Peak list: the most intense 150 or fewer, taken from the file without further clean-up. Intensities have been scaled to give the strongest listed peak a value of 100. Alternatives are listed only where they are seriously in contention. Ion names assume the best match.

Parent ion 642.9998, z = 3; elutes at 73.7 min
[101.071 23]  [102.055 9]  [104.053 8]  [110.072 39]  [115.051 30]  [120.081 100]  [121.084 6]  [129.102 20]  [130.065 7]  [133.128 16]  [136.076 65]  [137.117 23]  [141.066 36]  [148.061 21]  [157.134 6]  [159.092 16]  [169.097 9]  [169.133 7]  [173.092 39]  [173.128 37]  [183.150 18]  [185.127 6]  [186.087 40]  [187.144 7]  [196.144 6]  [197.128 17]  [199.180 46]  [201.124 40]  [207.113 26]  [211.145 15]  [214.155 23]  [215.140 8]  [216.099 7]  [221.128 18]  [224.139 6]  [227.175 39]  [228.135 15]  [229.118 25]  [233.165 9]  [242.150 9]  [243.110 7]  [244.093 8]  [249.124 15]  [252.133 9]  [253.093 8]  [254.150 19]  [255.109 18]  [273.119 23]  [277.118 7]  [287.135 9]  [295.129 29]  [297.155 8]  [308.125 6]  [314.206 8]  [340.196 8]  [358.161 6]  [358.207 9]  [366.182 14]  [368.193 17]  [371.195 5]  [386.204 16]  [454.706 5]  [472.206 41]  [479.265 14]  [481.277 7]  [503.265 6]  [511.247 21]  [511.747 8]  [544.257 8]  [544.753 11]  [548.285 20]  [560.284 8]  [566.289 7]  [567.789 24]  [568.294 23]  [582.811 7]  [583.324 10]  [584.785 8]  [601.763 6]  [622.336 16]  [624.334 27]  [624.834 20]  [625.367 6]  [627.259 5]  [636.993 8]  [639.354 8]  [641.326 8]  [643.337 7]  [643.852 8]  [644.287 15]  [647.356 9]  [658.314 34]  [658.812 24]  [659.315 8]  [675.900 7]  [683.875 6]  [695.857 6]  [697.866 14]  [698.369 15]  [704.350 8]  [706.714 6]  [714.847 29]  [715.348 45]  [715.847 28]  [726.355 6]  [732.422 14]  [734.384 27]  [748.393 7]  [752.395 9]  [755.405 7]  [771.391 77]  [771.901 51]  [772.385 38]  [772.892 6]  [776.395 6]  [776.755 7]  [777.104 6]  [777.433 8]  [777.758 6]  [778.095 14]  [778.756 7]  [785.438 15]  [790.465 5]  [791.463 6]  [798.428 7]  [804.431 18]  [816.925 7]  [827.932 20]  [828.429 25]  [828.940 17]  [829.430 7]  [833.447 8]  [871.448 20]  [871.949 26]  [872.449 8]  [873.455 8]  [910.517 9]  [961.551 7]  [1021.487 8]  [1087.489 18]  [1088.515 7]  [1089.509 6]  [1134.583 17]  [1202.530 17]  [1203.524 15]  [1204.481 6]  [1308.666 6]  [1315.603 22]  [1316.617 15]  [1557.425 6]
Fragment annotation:
* 102.055 = E immonium
* 110.072 = H immonium
* 115.051 = b2
* 120.081 = F immonium
* 121.084 = F immonium 13C
* 148.061 = y1
* 186.087 = b3
* 216.099 = internal GAS
* 255.109 = b4-H2O
* 273.119 = b4
* 277.118 = y2-H2O
* 295.129 = y2
* 314.206 = internal SLL
* 358.207 = a5
* 368.193 = b5-H2O
* 386.204 = b5
* 481.277 = b6-H2O
* 544.257 = y8^2
* 601.763 = y9^2
* 636.993 = precursor-H2O^3
* 658.314 = y10^2
* 658.812 = y10^2 13C
* 659.315 = y10^2 13C2
* 695.857 = b13^2
* 714.847 = y11^2
* 715.348 = y11^2 13C
* 715.847 = y11^2 13C2
* 771.391 = y12^2
* 816.925 = b15^2
* 827.932 = y13^2
* 828.429 = y13^2 13C
* 871.448 = y14^2
* 871.949 = y14^2 13C
* 872.449 = y14^2 13C2
* 1087.489 = y8
* 1202.530 = y9
* 1203.524 = y9 13C
* 1315.603 = y10
* 1316.617 = y10 13C
First choice: GGASLLLLDC[Carbamidomethyl]RPHELFE
Estimated confidence: 90%
Mods: carbamidomethylation on C10
Chemical formula: C85H135N23O26S
Theoretical neutral mass: 1925.9669 Da
Mass error: +5.5 ppm
Explained intensity: 36%
From protein: Dual specificity protein phosphatase 7 (DUSP7, Q16829)
Taxon: Homo sapiens
Neutral mass: 1925.978 Da
Stretches of unproven order: C10-H13, E14-L15

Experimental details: Species sampled: Homo sapiens. Experimental condition: strain: Jurkat; extract: K-GG peptide immunoprecipitation; method: SILAC triple labelling (light/medium/heavy), basic reversed-phase fractionation; fraction: basic reversed-phase fraction 6. Frag. method: HCD.